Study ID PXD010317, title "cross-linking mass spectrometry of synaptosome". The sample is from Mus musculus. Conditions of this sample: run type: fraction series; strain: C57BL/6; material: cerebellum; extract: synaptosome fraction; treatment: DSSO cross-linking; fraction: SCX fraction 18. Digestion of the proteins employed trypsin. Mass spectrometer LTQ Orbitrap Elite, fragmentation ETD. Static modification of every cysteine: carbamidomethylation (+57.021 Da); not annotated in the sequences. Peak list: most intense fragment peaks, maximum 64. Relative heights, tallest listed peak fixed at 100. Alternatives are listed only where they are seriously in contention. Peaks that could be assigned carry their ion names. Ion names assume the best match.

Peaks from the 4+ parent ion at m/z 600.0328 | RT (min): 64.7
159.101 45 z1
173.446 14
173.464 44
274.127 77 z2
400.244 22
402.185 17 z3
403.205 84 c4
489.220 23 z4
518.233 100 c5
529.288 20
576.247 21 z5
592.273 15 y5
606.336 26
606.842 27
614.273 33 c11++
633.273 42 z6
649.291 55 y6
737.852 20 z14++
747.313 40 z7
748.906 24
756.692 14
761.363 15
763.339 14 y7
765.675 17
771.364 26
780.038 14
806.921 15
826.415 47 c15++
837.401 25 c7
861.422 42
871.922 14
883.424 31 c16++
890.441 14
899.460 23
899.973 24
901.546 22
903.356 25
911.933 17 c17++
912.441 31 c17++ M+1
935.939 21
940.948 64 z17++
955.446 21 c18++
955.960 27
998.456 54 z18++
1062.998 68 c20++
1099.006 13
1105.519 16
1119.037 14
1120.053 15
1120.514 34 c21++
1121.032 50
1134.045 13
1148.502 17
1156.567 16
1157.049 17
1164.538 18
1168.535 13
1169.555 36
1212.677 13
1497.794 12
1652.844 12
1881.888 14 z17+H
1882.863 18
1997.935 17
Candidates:
  DGGRDRYSSDTTPLLNGSSQDR | 0.99
Modifications: none
Elemental formula: C95H153N33O40
Monoisotopic mass: 2396.0953 Da
Mass error: +2.8 ppm
Bonds covered: 12 of 21
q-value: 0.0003